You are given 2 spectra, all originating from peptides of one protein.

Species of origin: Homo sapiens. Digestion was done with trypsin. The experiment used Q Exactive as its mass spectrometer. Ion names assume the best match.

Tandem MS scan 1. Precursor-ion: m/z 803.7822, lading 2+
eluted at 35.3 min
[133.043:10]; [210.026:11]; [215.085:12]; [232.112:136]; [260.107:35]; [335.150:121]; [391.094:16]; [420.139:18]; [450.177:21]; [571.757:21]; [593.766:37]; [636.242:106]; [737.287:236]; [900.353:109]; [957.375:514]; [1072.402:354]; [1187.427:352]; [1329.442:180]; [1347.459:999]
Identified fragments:
335.150,y2
450.177,y3
636.242,y5
737.287,y6
900.353,y7
957.375,y8
1072.402,y9
1187.427,y10
1347.459,y11
260.107,b2
420.139,b3
1329.442,y11-H2O
133.043,a1
232.112,a2
391.094,int C[Carbamidomethyl]DD
Rank 1: C[Carbamidomethyl]VC[Carbamidomethyl]DDGYTGEDC[Carbamidomethyl]R
Match probability: 0.99
Alternative assignments: none found

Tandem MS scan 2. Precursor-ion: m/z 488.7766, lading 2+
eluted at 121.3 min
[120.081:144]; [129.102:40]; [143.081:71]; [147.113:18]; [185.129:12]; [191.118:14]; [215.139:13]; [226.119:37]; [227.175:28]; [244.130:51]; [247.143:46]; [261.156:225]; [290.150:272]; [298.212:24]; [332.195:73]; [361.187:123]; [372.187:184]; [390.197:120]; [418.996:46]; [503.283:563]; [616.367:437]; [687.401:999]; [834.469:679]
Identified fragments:
147.113,y1
261.156,y2
390.197,y3
503.283,y4
616.367,y5
687.401,y6
834.469,y7
143.081,b1
290.150,b2
361.187,b3
129.102,y1-H2O
244.130,y2-NH3
372.187,y3-H2O
185.129,int AI
227.175,int IL
298.212,int AIL
332.195,int FAI
120.081,imm. F
Rank 1: [Carbamyl]-VFAILENK
Match probability: 0.85
Alternative assignments: another sequence or form (prob. 0.15)

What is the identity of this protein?
Tenascin (TNC, P24821).